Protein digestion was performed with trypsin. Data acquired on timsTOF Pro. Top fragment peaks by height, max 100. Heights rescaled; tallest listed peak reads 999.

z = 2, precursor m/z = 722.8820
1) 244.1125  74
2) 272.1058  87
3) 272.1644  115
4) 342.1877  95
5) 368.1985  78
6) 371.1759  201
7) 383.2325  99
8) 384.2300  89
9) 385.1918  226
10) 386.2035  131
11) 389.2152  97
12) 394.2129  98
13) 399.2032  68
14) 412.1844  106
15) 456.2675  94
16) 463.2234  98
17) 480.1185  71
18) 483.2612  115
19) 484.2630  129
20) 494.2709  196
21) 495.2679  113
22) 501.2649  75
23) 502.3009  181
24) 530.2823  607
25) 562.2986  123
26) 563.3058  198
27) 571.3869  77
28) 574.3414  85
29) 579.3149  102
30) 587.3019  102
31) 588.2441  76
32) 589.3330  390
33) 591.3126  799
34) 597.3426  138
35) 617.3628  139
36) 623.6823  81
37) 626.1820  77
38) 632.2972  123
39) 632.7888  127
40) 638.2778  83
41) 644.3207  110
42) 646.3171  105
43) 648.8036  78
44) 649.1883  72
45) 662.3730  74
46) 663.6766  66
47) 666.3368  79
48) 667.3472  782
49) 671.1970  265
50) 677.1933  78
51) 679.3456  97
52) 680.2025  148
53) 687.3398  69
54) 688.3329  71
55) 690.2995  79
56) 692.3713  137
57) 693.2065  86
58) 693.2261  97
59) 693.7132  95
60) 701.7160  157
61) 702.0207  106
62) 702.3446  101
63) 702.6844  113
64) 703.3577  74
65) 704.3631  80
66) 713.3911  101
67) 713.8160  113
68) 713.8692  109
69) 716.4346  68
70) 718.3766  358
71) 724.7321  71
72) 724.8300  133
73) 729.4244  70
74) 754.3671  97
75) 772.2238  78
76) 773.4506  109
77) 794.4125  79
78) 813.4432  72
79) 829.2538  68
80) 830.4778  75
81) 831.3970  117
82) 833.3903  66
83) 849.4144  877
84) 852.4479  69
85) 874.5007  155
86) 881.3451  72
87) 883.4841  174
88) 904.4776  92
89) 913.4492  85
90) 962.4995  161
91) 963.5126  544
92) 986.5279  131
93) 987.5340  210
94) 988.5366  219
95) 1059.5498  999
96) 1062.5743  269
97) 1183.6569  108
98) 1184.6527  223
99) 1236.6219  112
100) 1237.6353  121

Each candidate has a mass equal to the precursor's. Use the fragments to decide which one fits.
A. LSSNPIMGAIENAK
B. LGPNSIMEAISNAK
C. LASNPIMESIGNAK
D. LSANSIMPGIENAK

It's C: LASNPIMESIGNAK.

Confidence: very high
Fragment matches: b3 = 272.16, internal PIM = 342.19, b4-H2O = 368.20, b4 = 386.20, y4 = 389.22, b5 = 483.26, y5 = 502.30, y10(2+) = 530.28, b6-NH3 = 579.31, y11(2+) = 587.30, y6 = 589.33, y13(2+) = 666.34, precursor-H2O(2+) = 713.87, y7 = 718.38, y8-H2O = 831.40, y8 = 849.41, y9 = 962.50, y10 = 1059.55